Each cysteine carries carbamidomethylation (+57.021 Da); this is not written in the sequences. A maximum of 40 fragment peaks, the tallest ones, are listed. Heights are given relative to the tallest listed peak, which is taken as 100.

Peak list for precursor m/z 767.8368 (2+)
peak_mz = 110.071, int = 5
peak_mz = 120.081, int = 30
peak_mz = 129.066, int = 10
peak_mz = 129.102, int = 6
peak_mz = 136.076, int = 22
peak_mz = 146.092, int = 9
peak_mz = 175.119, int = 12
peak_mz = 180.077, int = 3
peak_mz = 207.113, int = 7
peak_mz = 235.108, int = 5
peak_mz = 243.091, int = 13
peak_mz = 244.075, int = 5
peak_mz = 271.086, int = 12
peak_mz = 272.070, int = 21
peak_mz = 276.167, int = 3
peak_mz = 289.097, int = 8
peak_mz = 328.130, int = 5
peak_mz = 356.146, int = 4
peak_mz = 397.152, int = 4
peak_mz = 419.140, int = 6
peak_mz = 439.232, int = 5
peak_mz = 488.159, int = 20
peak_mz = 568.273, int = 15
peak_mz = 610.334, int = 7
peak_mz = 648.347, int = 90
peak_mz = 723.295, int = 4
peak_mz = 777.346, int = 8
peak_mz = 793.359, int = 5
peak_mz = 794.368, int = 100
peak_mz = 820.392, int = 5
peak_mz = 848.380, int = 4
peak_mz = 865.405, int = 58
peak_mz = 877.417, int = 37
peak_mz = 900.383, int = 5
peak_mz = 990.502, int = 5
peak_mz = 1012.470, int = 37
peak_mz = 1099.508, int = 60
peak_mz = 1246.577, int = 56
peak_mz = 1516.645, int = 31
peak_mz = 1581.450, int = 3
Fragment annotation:
ion	m/z
imm. F	120.08
imm. Y	136.08
y1	175.12
FS-CO internal	207.11
FS internal	235.11
b2-H2O	271.09
b2-NH3	272.07
y2	276.17
b2	289.10
PEE internal	356.15
b3-NH3	419.14
y3	439.23
y4	568.27
b6-H2O	723.30
y6-NH3	777.35
y6	794.37
y7-NH3	848.38
y7	865.41
y8	1012.47
y9	1099.51
y10	1246.58
Possible sequences:
* QCFSFAPEEYTR - high
PTMs: only the fixed ones
Precursor mass error: +2.1 ppm
Share of listed intensity explained: 64%
Bonds covered: 9 of 11
Measured neutral mass: 1533.659 Da
Order not shown by the fragments: Q1-C2, P7-E8
Likely also present: YPVIHPQGNFGTIGGDPAAAYR, charge 3, m/z 767.72; its peaks: b5 610.33, y6 648.35, y8 820.39, y9 877.42, y10 990.50

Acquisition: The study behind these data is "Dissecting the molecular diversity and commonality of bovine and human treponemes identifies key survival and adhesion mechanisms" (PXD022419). Sample conditions: organism: Treponema phagedenis; material: cell pellet. The protease used was trypsin. Instrument = Q Exactive.